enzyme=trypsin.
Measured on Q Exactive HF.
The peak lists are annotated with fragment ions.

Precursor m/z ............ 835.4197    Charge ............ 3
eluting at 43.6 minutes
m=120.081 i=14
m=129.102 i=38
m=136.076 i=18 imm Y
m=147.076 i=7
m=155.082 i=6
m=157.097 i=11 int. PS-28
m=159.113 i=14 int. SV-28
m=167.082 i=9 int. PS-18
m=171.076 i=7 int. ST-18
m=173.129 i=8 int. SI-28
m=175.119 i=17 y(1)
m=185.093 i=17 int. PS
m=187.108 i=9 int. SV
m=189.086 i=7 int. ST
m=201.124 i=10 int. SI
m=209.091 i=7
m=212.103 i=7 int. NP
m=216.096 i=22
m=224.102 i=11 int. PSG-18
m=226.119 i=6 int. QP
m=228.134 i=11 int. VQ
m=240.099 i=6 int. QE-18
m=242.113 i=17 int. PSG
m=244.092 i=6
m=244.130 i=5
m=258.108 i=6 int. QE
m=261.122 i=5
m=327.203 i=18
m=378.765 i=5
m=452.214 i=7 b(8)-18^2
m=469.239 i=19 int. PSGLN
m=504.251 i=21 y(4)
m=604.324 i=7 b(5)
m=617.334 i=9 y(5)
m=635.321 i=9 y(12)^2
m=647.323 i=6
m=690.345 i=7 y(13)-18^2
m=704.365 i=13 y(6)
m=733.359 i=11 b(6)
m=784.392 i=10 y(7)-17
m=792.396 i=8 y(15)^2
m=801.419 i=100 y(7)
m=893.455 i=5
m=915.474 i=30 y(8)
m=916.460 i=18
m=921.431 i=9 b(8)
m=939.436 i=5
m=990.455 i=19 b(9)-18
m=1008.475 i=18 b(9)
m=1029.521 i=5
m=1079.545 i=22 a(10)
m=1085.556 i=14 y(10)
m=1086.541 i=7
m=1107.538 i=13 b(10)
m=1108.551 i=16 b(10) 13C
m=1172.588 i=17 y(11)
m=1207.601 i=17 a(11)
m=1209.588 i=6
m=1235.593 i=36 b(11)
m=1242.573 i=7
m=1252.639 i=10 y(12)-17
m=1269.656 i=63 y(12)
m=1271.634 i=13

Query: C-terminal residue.
Arginine, written R.

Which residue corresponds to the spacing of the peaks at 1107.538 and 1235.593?
Observed difference: 128.055. Matching residue: glutamine (Q). Residue mass: 128.059.

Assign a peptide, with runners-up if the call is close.
YGRVQESTSVQPSGLNPSIQNSR
Confidence in the match: almost certain

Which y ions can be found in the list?
y1, y4, y5, y6, y7, y8, y10, y11, y12 and y15.

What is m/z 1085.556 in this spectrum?
The peak at m/z 1085.556 comes from y(10), that is, the last 10 residues (GLNPSIQNSR), charge 1+.